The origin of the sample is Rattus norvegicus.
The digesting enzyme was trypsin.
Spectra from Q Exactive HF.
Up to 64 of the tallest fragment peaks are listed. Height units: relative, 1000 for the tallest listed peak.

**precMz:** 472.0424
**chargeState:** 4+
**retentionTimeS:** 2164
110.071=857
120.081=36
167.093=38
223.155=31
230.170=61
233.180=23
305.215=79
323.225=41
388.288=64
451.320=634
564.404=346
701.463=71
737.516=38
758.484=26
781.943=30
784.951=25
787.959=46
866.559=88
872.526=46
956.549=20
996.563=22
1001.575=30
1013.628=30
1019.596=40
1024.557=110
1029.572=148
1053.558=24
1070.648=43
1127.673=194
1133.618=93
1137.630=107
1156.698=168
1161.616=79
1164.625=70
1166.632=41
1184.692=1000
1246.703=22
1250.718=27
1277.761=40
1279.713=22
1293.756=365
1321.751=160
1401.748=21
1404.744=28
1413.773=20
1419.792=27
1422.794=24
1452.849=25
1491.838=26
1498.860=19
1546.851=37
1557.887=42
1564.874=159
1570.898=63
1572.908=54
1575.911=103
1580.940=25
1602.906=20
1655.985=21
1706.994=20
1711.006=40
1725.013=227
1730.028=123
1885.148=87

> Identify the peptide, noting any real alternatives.
(+304.21)-K(+304.21)EFGGGHIK(+304.21)
P(correct): 0.99

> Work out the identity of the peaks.
451.320 y1, 564.404 y2, 701.463 y3, 758.484 y4, 872.526 y6, 1019.596 y7, 737.516 b1, 866.559 b2, 1013.628 b3, 1070.648 b4, 1127.673 b5, 1184.692 b6, 1321.751 b7, 1156.698 a6, 1293.756 a7, 1885.148 precursor, 110.071 immonium H, 120.081 immonium F, 305.215 tag ion

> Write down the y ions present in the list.
y1, y2, y3, y4, y6 and y7.

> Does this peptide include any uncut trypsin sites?
Count: 1. Location: after K1.